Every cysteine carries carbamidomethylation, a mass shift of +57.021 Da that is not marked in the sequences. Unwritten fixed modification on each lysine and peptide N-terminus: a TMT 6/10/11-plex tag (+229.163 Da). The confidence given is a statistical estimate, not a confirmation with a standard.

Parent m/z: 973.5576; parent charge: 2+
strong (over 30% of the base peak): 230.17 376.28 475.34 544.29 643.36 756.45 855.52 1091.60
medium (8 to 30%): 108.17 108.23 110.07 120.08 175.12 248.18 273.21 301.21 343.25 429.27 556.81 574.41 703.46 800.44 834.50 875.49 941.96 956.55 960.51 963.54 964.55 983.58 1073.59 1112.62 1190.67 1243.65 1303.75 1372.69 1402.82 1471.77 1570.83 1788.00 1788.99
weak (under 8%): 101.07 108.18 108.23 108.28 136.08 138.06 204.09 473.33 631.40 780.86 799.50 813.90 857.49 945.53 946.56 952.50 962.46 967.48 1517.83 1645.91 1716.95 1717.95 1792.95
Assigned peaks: y1 376.28; y2 475.34; y3 574.41; y4 703.46; y5 834.50; y6 963.54; y7 1091.60; y8 1190.67; y9 1303.75; y10 1402.82; y12 1645.91; b1 301.21; b2 429.27; b3 544.29; b4 643.36; b5 756.45; b6 855.52; b7 983.58; b8 1112.62; b9 1243.65; b10 1372.69; b11 1471.77; b12 1570.83; y6-H2O 945.53; y7-H2O 1073.59; a1 273.21; prec-H2O²⁺ 964.55; Imm-Q 101.07; cleaved tag 230.17
Putative peptide: AQDVLVQEMEVVK (confidence 0.99)
Mods: only the fixed ones | Molecular formula: C80[13C]8H150N18[15N]2O26S | Precursor mass error: +2.4 ppm | Share of listed intensity explained: 72% | Bond coverage: 12 of 12 | From protein: Cell division cycle 5-like protein (Cdc5l, O08837) | Protein positions: 632-644 | Species: Rattus norvegicus | Observed mass: 1945.101 Da | Order taken from the database: none

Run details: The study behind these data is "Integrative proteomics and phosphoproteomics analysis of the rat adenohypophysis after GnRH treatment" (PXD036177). Organism: Rattus norvegicus. Sample details: material: adenohypophysis; multiplexed conditions: negative control and GnRH (gonadorelin) treated. enzyme=trypsin. The spectra come from Q Exactive HF, and fragmentation was by HCD.